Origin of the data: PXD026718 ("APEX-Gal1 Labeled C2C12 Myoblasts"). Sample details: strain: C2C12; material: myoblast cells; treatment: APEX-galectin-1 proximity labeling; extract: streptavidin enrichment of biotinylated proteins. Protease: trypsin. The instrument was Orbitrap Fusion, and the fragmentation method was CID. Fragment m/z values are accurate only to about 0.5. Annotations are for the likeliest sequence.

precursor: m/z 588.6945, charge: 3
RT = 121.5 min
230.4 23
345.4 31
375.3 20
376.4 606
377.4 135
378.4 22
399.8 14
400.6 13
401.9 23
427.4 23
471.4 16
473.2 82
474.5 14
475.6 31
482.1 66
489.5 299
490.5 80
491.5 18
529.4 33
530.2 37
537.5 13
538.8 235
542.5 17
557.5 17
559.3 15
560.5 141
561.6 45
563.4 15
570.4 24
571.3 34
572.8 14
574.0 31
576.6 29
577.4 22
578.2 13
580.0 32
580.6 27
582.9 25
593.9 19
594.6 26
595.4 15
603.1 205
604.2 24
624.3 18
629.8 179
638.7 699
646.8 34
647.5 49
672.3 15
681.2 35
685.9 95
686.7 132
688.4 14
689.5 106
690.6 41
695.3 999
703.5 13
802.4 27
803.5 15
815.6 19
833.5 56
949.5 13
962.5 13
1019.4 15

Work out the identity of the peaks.
y1 at 376.4, y2 at 489.5, y3 at 560.5, y4 at 689.5, y4++ at 345.4, y5++ at 401.9, y6++ at 475.6, b6++ at 482.1, b7++ at 538.8, b8++ at 603.1, b9++ at 638.7, b10++ at 695.3, b2-H2O at 427.4, b7-H2O++ at 529.4, b10-H2O++ at 685.9, b9-H2O++ or b9-NH3++ at 629.8, p-H2O+++ at 582.9, y1 13C at 377.4, y2 13C at 490.5, y3 13C at 561.6, y4 13C at 690.6

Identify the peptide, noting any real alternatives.
SK[TMT6plex]EQLFLEALK[TMT6plex], near certain

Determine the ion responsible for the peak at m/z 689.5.
The peak at m/z 689.5 is assigned to y4, which represents the last 4 residues (EALK), charge 1+.

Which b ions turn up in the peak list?
b6, b7, b8, b9 and b10.

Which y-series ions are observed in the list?
y1, y2, y3, y4, y5 and y6.